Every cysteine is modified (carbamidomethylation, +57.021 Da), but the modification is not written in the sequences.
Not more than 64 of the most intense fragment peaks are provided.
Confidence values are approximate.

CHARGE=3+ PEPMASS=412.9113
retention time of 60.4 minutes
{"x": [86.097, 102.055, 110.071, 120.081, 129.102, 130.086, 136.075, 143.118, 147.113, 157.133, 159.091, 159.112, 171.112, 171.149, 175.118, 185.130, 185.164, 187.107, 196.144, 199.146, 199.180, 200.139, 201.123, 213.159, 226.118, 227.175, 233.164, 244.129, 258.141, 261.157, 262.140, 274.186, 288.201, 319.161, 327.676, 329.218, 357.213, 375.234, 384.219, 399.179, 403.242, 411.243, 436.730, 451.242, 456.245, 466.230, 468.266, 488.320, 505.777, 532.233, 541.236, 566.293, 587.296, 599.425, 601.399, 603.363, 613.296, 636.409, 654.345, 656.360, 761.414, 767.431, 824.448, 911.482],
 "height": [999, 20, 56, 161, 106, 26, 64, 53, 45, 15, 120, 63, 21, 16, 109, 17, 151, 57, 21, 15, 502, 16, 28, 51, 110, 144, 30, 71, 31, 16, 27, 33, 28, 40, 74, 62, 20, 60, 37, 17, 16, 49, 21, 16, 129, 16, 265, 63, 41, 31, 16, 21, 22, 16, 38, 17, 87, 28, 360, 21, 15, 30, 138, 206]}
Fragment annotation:
- 86.097: Imm-L/I
- 199.180: a2
- 654.345: y5
- 468.266: y4
- 911.482: y8
- 185.164: int. IV-CO
- 227.175: b2
- 824.448: y7
- 456.245: y8^2
- 159.091: Imm-W
- 226.118: int. VSG-H2O
- 175.118: y1
- 327.676: y5^2
- 244.129: int. VSG
- 159.112: int. VS-CO
- 187.107: int. VS
- 110.071: Imm-H
- 143.118: int. GL-CO
- 213.159: int. IV
- 411.243: y3
- 505.777: y9^2
- 319.161: y5-NH3^2
- 384.219: y6^2
- 274.186: y2
- 767.431: y6
- 171.112: int. GL
- 357.213: int. IVSG
- 451.242: y4-NH3
Peptide call: LIVSGLWGHVR - 0.99
Theoretical neutral mass: 1235.7139 Da
Precursor mass error: -1.5 ppm
Share of listed intensity explained: 76%
Backbone bonds with an ion: 9 of 10
Protein: Lamin-B receptor (A0A7M7QEI7)
Position in protein: 563-573
Taxon: Nasonia vitripennis
Neutral mass: 1235.712 Da
Stretches of unproven order: none

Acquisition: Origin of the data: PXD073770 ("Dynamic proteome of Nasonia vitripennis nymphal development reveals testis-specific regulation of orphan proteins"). The sample comes from Nasonia vitripennis. Protease: trypsin. For these measurements the instrument was Q Exactive HF.